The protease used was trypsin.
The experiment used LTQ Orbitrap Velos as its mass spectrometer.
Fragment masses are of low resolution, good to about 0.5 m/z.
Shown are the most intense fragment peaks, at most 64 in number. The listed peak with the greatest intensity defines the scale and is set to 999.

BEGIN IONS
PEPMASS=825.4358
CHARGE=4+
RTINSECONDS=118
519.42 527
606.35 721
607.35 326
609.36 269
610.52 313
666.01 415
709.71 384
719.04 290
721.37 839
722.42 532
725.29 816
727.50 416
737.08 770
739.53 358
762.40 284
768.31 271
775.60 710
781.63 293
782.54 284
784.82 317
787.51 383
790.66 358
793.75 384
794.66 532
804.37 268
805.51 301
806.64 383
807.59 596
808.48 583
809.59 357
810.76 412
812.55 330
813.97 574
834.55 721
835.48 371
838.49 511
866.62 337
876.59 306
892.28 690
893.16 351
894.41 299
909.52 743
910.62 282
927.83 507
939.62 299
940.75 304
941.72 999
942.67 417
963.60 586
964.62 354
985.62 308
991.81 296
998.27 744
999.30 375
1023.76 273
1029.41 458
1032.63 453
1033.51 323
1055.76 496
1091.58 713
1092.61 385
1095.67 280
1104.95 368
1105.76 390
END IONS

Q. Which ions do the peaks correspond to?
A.
519.42  y5
606.35  y6
721.37  y7
834.55  y8
963.60  y9
1091.58  y10
739.53  b7
939.62  b9
1095.67  b11
998.27  b19^2
1104.95  b21^2
609.36  b6-17
607.35  y6 isotope
835.48  y8 isotope
964.62  y9 isotope
1092.61  y10 isotope

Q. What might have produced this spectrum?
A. DVIGQLLAEGVHWPAPVVINVQEIDSPFAGK
Confidence: very strong
Other possibilities: n/a